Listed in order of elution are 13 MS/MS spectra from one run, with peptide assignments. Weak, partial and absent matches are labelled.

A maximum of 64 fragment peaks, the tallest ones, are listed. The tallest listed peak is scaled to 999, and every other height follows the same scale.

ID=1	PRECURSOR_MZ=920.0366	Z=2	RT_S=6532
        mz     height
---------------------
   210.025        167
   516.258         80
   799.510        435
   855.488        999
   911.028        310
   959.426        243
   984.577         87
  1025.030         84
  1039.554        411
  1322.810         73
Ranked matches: {"MVERPVVIDGQIVVRK via the M+1 peak": "toss-up"}
Explained peaks: 516.258 [b4]; 799.510 [y7]; 911.028 [parent-NH3²⁺]; 1039.554 [b9]; 1322.810 [y12]

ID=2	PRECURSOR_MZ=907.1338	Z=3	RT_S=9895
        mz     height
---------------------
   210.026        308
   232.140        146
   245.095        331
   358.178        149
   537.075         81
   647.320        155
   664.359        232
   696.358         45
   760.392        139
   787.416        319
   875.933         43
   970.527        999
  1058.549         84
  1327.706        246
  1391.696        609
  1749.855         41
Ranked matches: {"FSKTEVHYGSALAPM[+15.9949]LPILVSNDGR via the M+1 peak": "toss-up"}
Explained peaks: 232.140 [y2]; 245.095 [PM[+15.9949] internal]; 358.178 [PM[+15.9949]L internal]; 647.320 [y6]; 664.359 [y12²⁺]; 696.358 [b13²⁺]; 760.392 [y7]; 970.527 [y9]; 1327.706 [y12]; 1391.696 [b13]

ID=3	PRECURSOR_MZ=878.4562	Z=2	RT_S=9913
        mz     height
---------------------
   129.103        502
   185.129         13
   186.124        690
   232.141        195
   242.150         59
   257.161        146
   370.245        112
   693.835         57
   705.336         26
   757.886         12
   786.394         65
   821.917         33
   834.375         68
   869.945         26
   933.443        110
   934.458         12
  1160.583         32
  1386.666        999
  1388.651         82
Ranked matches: {"IAGKPENIVENMIN[+0.9840]GR": "very likely"}
Explained peaks: 185.129 [b2]; 186.124 [GK internal]; 232.141 [y2]; 242.150 [b3]; 257.161 [AGK internal]; 370.245 [b4]; 693.835 [y12²⁺]; 705.336 [y6]; 757.886 [y13²⁺]; 786.394 [y14²⁺]; 821.917 [y15²⁺]; 834.375 [y7]; 869.945 [parent-NH3²⁺]; 933.443 [y8]; 1160.583 [y10]; 1386.666 [y12]

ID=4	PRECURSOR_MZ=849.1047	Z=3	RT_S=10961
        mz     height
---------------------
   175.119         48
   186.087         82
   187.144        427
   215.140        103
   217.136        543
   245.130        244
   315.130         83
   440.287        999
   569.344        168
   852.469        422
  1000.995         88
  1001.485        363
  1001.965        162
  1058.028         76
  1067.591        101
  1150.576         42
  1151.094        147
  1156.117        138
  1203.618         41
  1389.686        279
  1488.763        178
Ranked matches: {"MLADIDGLQVVGEGDSGESALKLAR via the M+1 peak": "toss-up"}
Explained peaks: 175.119 [y1]; 217.136 [a2]; 245.130 [b2]; 440.287 [LQVV internal]; 1000.995 [y20²⁺]; 1150.576 [y23²⁺]; 1203.618 [y12]; 1389.686 [y14]; 1488.763 [y15]

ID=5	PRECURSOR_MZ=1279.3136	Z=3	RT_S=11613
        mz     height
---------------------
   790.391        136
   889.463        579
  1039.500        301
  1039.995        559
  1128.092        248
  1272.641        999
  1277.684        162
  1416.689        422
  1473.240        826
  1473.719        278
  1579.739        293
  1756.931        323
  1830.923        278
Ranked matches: {"AATEALKRYPAVNASIDGTDIVYHGFADVGVAVSSDR": "toss-up", "AATEALKRFPAVNASIDGNDIVYHGFADVGVAVSSDR via the M+3 peak": "long shot"}
Explained peaks (first sequence): 790.391 [y8]; 889.463 [y9]; 1416.689 [y14]; 1579.739 [y15]

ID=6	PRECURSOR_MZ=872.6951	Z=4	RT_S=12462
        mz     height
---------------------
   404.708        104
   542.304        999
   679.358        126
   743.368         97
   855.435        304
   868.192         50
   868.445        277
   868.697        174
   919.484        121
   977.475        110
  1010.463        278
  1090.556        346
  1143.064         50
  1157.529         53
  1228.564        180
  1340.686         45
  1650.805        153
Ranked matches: {"RAVEGTEFSILNDAFKGPTLIAFSN[+0.9840]EHPGAAAR": "very likely"}
Explained peaks: 404.708 [y8²⁺]; 542.304 [y6]; 679.358 [y7]; 743.368 [b7]; 855.435 [y17²⁺]; 868.192 [parent-H2O⁴⁺]; 868.445 [parent-NH3⁴⁺]; 868.697 [parent-NH3⁴⁺+i]; 919.484 [y18²⁺]; 977.475 [b9]; 1010.463 [y10]; 1090.556 [b10]; 1143.064 [y22²⁺]; 1157.529 [y11]; 1228.564 [y12]; 1340.686 [b25²⁺]; 1650.805 [b15]

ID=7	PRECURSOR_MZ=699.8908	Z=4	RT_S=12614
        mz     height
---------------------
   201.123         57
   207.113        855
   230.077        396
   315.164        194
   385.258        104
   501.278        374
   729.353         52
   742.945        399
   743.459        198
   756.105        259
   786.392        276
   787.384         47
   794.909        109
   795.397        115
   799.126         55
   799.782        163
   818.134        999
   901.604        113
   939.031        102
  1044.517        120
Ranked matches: {"GGDLGEIRPGQMVGAIDQVIFKKPLR via the M+2 peak": "very likely"}
Explained peaks: 230.077 [b3]; 385.258 [y3]; 742.945 [y13²⁺]; 756.105 [y20³⁺]; 799.126 [y21³⁺]; 818.134 [y22³⁺]; 901.604 [y7]

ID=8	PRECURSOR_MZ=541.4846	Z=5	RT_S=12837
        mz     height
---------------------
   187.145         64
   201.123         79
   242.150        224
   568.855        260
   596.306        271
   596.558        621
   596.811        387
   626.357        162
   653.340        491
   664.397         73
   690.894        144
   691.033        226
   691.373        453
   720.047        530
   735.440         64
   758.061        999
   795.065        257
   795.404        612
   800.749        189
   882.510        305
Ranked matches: {"STLQNSLERYEEDLTRIEVHLR via the M+2 peak": "very likely"}
Explained peaks: 201.123 [SL internal]; 242.150 [LQ internal]; 568.855 [y9²⁺]; 596.811 [b10²⁺]; 626.357 [y10²⁺]; 653.340 [y15³⁺]; 690.894 [y11²⁺]; 691.033 [y16³⁺]; 691.373 [y16³⁺+i]; 720.047 [y17³⁺]; 758.061 [y18³⁺]; 800.749 [y19³⁺]

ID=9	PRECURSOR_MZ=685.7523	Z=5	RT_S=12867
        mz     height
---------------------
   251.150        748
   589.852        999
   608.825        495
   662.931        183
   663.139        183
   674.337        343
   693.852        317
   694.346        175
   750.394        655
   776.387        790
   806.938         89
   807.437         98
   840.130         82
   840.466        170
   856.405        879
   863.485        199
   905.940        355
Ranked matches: {"LHETLQELGHLDLIVC[+57.0215]GFMSHSSVSTTVRR via the M+2 peak": "very likely", "LHETLQELGHLDIIVC[+57.0215]GFMSHSSVSTTVRR via the M+2 peak": "long shot"}
Explained peaks (first sequence): 251.150 [b2]; 608.825 [y11²⁺]; 674.337 [y12²⁺]; 693.852 [b12²⁺]; 750.394 [b13²⁺]; 776.387 [y14²⁺]; 806.938 [b14²⁺]; 807.437 [b14²⁺+i]; 856.405 [y15²⁺]; 905.940 [y16²⁺]

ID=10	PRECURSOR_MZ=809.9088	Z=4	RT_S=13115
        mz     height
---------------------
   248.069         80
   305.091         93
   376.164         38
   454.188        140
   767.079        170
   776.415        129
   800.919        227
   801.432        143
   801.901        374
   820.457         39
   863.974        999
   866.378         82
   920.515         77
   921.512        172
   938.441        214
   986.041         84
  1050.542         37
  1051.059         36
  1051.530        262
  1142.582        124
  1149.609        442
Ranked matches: {"SC[+57.0215]GVSFLDAPTEMLPAALHYLGKPTDSTKK via the M+2 peak": "very likely"}
Explained peaks: 248.069 [b2]; 305.091 [b3]; 776.415 [y7]; 863.974 [y16²⁺]; 866.378 [b8]; 920.515 [y17²⁺]; 986.041 [y18²⁺]; 1050.542 [y19²⁺]; 1149.609 [y21²⁺]

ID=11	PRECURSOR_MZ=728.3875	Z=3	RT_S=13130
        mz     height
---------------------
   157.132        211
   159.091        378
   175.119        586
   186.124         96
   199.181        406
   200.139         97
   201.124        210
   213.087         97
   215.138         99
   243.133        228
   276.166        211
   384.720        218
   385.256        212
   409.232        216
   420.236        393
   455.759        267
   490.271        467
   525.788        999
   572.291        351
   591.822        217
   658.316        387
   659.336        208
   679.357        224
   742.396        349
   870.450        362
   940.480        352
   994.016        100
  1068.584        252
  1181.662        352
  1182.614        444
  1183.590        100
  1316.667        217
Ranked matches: {"LLPDWSLPGGYLQAVYPHR via the M+1 peak": "very likely"}
Explained peaks: 159.091 [imm. W]; 175.119 [y1]; 199.181 [a2]; 409.232 [y3]; 572.291 [y4]; 679.357 [y12²⁺]; 742.396 [y6]; 870.450 [y7]

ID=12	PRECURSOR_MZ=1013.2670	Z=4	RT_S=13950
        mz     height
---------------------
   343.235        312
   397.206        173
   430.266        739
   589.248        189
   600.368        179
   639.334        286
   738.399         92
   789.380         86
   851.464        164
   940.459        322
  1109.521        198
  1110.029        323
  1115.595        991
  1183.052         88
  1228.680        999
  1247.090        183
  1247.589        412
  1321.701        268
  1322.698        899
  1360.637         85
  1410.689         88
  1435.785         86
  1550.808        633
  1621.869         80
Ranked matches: {"SFLEEKLPGSRVEVEGEGC[+57.0215]NFQLNVISDELAGLSPVK via the M+3 peak": "very likely"}
Explained peaks: 343.235 [y3]; 430.266 [y4]; 600.368 [y6]; 940.459 [b25³⁺]; 1109.521 [b20²⁺]; 1110.029 [b20²⁺+i]; 1115.595 [y11]; 1183.052 [b21²⁺]; 1228.680 [y12]; 1247.090 [b22²⁺]; 1247.589 [b22²⁺+i]; 1360.637 [b24²⁺]

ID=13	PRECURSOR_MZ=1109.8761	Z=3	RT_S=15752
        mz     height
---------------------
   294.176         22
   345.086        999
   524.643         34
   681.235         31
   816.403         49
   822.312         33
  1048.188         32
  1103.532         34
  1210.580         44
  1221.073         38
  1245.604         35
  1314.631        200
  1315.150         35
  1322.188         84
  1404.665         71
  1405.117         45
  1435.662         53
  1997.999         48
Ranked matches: {"MTSLHADEAFLDHYQLSHDPFAPRVPGFK via the M+1 peak": "long shot"}
Explained peaks: 294.176 [y2]; 1103.532 [parent-H2O³⁺]

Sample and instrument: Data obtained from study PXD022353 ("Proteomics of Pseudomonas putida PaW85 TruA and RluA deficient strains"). Biological source: Pseudomonas putida KT2440. Enzymatic digestion was performed using trypsin. For these measurements the instrument was LTQ Orbitrap XL.